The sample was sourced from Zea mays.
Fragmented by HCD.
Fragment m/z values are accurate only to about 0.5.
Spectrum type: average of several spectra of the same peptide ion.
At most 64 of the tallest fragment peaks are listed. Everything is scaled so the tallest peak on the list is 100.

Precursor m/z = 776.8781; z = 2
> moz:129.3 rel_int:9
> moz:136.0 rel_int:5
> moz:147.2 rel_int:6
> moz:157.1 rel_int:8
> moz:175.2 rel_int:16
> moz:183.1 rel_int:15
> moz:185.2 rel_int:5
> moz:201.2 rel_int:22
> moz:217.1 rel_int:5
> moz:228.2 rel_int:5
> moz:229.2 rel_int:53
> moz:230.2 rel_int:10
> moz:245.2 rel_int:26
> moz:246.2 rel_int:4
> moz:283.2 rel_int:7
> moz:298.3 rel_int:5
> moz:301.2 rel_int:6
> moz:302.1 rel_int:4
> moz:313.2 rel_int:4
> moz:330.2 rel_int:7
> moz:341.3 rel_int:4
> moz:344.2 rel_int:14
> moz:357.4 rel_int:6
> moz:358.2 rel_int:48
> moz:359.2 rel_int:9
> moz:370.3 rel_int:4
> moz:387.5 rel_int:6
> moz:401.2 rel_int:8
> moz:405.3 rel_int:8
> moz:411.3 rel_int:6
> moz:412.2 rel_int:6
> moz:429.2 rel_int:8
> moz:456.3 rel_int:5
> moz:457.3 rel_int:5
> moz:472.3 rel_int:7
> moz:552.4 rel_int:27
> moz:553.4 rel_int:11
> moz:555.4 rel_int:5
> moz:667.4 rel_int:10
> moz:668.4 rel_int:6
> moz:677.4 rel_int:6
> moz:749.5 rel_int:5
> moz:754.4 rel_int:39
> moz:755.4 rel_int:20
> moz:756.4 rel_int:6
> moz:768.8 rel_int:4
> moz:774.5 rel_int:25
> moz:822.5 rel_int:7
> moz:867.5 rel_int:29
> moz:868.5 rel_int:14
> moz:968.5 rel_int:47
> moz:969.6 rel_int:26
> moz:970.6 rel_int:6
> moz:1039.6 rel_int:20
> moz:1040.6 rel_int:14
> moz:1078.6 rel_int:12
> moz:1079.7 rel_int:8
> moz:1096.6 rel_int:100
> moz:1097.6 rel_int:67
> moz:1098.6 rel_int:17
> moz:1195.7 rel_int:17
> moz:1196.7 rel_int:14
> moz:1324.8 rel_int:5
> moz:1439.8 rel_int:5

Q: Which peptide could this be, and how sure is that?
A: IDEVGATLSDFTER (almost certain)

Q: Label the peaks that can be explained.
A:
157.1,y1-18
175.2,y1
201.2,a2
229.2,b2
330.2,a3
358.2,b3
359.2,b3 isotope
405.3,y3
429.2,a4
457.3,b4
552.4,y4
553.4,y4 isotope
667.4,y5
754.4,y6
755.4,y6 isotope
867.5,y7
968.5,y8
969.6,y8 isotope
1039.6,y9
1040.6,y9 isotope
1078.6,y10-18
1079.7,y10-18 isotope
1096.6,y10
1097.6,y10 isotope
1195.7,y11
1196.7,y11 isotope
1324.8,y12
1439.8,y13

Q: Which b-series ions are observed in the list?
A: b2, b3 and b4.

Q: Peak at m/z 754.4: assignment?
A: The m/z 754.4 peak is y6, meaning the last 6 residues (SDFTER), charge 1+.